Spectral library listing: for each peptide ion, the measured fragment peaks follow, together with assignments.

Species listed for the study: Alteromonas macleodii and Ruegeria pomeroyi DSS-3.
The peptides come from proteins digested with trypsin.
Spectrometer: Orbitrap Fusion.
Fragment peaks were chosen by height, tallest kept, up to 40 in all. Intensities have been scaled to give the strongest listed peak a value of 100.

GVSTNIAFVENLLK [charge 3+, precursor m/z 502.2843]
157.097 49 b2
161.092 11 int. ST-CO
171.076 23 int. ST-H2O
189.087 16 int. ST
191.118 14 int. AF-CO
200.139 43 int. NI-CO
216.098 26 int. TN
219.114 12 int. AF
219.149 35 int. FV-CO
226.082 14 int. EN-H2O
228.134 35 int. NI
229.118 12 int. VE
244.093 29 int. EN
247.144 17 int. FV
260.197 28 y2
285.119 31 int. STN-H2O
303.130 44 int. STN
339.167 18 int. ENL-H2O
343.161 30 int. VEN
357.176 38 int. ENL
373.280 17 y3
388.219 19
416.214 20 int. STNI
428.252 11
441.207 17 b5-H2O
456.250 15
459.215 16 b5
487.323 35 y4
490.230 15 int. FVEN
554.292 13 b6-H2O
555.280 14 b6-NH3
572.304 22 b6
575.321 11
598.358 11 y5-H2O
603.313 23
616.367 75 y5
674.351 11
715.434 64 y6
862.503 100 y7
933.540 57 y8
Confidence: near certain